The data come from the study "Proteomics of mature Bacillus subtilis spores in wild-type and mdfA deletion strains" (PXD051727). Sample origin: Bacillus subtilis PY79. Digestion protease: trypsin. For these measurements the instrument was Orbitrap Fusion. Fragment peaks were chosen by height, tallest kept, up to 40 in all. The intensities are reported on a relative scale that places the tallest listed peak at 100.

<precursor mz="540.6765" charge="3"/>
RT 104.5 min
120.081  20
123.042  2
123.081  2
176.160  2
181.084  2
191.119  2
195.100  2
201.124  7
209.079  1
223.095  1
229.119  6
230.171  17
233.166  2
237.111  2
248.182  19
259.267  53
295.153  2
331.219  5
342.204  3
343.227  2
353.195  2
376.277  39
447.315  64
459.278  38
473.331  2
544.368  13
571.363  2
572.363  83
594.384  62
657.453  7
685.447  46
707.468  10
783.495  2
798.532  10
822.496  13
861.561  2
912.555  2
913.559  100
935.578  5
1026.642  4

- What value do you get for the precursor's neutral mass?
  It comes to 1619.008 Da, via (m/z − 1.00728) × 3.

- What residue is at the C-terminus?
  K = lysine.

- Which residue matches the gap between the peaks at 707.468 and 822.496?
  Observed difference: 115.028. Matching residue: aspartate (D). Residue mass: 115.027.

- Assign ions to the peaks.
  y1 +K[+229.1629] (376.277) | y2 +A (447.315) | y3 +F (594.384) | y4 +I (707.468) | y5 +D (822.496) | y6 +L (935.578) | b1 +[+229.1629]-T (331.219) | b2 +Q (459.278) | b3 +L (572.363) | b4 +I (685.447) | b5 +L (798.532) | b6 +D (913.559) | b7 +I (1026.642) | a3 (544.368) | a4 (657.453) | int. LD-28 (201.124) | int. LD (229.119) | int. ILD (342.204) | imm. F (120.081) | cleaved tag (230.171)

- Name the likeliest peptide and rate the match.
  [+229.1629]-TQLILDIFAK[+229.1629], 0.99

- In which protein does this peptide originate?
  GTPase HflX (hflX, P94478), residues 107 to 116.

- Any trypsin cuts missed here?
  None were missed.